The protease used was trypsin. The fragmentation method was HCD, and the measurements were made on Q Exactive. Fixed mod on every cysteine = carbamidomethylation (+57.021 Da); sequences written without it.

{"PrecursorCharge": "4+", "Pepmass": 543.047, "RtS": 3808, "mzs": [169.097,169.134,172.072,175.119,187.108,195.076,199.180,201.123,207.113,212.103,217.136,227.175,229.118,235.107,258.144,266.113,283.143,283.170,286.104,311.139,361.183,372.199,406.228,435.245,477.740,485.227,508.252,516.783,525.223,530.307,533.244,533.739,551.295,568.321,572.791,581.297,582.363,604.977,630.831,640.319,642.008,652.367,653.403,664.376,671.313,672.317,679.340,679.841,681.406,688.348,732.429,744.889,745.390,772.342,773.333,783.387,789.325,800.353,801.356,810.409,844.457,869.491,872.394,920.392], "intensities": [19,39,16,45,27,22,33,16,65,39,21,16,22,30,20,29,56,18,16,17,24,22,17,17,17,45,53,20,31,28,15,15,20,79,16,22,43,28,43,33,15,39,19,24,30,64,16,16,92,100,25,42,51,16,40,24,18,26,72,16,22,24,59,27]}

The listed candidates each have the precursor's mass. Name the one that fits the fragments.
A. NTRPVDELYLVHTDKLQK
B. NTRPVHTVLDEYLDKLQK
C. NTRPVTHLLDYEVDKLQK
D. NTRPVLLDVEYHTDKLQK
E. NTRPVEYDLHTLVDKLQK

NTRPVLLDVEYHTDKLQK, choice D. Matches among the b and y ions: 5 for A, 2 for B, 2 for C, 11 for D and 2 for E.

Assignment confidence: 99%
Assignments: y2-NH3 (258.144), b3 (372.199), y7++ (435.245), y8++ (516.783), b5-NH3 (551.295), b5 (568.321), y9-NH3++ (572.791), y9++ (581.297), y10++ (630.831), b6-NH3 (664.376), y11-H2O++ (679.340), y11-NH3++ (679.841), b6 (681.406), y11++ (688.348), y6 (732.429), y12++ (744.889), y12++ isotope (745.390), y7 (869.491)